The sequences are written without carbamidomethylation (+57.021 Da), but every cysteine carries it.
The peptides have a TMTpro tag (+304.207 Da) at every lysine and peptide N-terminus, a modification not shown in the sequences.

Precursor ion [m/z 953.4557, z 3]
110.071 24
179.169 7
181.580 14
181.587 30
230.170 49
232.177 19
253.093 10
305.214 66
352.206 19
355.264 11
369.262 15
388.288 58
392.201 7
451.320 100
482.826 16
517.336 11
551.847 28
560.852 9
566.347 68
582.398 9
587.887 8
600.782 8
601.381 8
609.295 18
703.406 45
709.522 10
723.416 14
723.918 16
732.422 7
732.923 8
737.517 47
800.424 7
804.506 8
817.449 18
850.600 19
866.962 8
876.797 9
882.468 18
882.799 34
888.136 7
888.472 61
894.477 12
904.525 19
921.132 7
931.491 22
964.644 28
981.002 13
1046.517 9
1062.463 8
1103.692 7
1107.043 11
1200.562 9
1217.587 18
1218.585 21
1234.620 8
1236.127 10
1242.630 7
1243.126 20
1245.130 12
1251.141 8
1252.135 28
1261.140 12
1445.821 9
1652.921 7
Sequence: KLNS(+79.97)S(+79.97)VEDGNDNNHDK
Match confidence: almost certain, 99%
Mods: phosphorylation on S4 and phosphorylation on S5 | Molecular formula: C94[13C]21H189N27[15N]6O46P2 | Theoretical neutral mass: 2857.3466 Da | Error: -0.5 ppm | Explained intensity: 48% | Backbone bonds with an ion: 10 of 15 | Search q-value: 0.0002 | Protein: Chromatin remodeling protein (PF3D7_1104200, Q8IIW0) | Measured neutral mass: 2857.345 Da | Residues whose order the peaks leave open: S4-D8, G9-N10
Annotated peaks:
110.071,imm H
253.093,internal HD
305.214,cleaved tag
352.206,y3++
369.262,b1++
451.320,y1
482.826,b3++
517.336,b4-H3PO4++
566.347,y2
600.782,y8-NH3++
609.295,y8++
703.406,y3
709.522,a1
737.517,b1
800.424,y4-NH3
817.449,y4
850.600,b2
931.491,y5
964.644,b3
1046.517,y6
1200.562,y8-NH3
1217.587,y8
1218.585,y8 13C

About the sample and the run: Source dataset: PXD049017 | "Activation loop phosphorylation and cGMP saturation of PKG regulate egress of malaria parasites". Species of origin: Plasmodium falciparum 3D7. Conditions of this sample: strain: 3D7; material: schizonts; treatment: compound 2 for 2 h then washout for 15 min; extract: phosphopeptides (SMOAC TiO2 and Fe-NTA), high pH reversed-phase fraction; tmt mix: PKG-GFP control, pkg T695A and pkg T695E lines (rapamycin treated), 3 biological x 2 technical replicates; fraction: 4. Digestion: trypsin. Mass spectrometer Orbitrap Eclipse, fragmentation HCD.